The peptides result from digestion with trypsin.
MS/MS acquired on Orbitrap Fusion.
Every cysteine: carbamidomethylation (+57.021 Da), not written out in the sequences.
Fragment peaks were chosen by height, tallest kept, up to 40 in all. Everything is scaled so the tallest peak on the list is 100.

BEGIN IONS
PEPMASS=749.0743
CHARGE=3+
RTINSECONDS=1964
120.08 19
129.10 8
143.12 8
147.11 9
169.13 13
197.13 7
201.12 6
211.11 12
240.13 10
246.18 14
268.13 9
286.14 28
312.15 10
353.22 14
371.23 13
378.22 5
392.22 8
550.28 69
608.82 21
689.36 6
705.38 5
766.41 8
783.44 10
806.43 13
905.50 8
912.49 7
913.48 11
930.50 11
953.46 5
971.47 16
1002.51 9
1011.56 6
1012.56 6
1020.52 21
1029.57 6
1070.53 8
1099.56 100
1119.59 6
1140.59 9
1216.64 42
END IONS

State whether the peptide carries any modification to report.
None to report.

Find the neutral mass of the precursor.
Computed: 2244.201 Da. Method: (m/z − 1.00728) × 3.

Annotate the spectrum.
- 147.11: y1 +K
- 246.18: y2 +V
- 705.38: y6
- 806.43: y7 +T
- 905.50: y8 +V
- 1020.52: y9 +D
- 1119.59: y10 +V
- 1216.64: y11 +P
- 608.82: y11^2
- 783.44: b7
- 392.22: b7^2
- 930.50: b8 +F
- 1029.57: b9 +V
- 129.10: y1-H2O
- 1002.51: y9-H2O
- 353.22: b3-NH3
- 766.41: b7-NH3
- 912.49: b8-H2O
- 913.48: b8-NH3
- 1011.56: b9-H2O
- 169.13: internal-VP-CO
- 197.13: internal-VP
- 201.12: internal-VT
- 312.15: internal-PVD
- 371.23: internal-LKE
- 120.08: imm(F)
- 1012.56: b9-H2O isotope

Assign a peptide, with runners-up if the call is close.
QLKENVAFVPVDVTSEKDVK
Confidence: 99%
Other candidates: none close